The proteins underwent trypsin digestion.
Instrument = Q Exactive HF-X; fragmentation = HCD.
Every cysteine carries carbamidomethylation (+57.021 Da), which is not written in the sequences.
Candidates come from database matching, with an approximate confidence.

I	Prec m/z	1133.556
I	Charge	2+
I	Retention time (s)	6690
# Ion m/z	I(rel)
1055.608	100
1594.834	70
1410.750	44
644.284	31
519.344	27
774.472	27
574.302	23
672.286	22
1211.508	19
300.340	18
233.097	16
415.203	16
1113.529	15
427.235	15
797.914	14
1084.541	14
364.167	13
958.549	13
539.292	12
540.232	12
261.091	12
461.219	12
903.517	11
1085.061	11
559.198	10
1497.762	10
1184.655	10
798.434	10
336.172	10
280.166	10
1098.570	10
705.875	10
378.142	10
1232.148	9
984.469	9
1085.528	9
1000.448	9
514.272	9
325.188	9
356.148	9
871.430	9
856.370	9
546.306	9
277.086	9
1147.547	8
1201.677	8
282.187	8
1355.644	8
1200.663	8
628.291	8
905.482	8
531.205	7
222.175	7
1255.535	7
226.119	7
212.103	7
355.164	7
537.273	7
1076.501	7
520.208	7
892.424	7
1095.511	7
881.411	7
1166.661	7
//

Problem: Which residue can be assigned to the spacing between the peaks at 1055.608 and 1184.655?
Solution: For a gap of 129.047, the match is glutamate (E), with residue mass 129.043.

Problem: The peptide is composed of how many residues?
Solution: Number of residues: 21.

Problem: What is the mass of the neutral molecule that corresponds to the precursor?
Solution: 2265.097 Da, i.e. (m/z − 1.00728) × 2.

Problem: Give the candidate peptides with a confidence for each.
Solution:
* IPS[+79.9663]FFPSPEEPPSPSAPSIAK[+4.0251] - confident, 99%

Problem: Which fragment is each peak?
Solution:
* 222.175 = y2
* 280.166 = b3-H3PO4
* 356.148 = internal PEE
* 378.142 = b3
* 427.235 = b4-H3PO4
* 519.344 = y5
* 537.273 = internal PPSPSA
* 540.232 = internal PSPEE
* 559.198 = internal PS[+79.9663]FF
* 574.302 = b5-H3PO4
* 644.284 = a5
* 672.286 = b5
* 705.875 = y14++
* 774.472 = y8
* 797.914 = y16++
* 856.370 = b7
* 958.549 = y10
* 984.469 = b9-H3PO4
* 1055.608 = y11
* 1113.529 = b10-H3PO4
* 1184.655 = y12
* 1211.508 = b10
* 1410.750 = y14
* 1497.762 = y15
* 1594.834 = y16

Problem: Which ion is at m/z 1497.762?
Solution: The ion at m/z 1497.762 is y15, corresponding to the last 15 residues (SPEEPPSPSAPSIAK), charge 1+.

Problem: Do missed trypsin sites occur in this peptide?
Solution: No missed cleavages.

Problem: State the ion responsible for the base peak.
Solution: The annotation at m/z 1055.608 is y11, which stands for the last 11 residues (PPSPSAPSIAK), charge 1+.

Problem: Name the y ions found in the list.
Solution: y2, y5, y8, y10, y11, y12, y14, y15 and y16.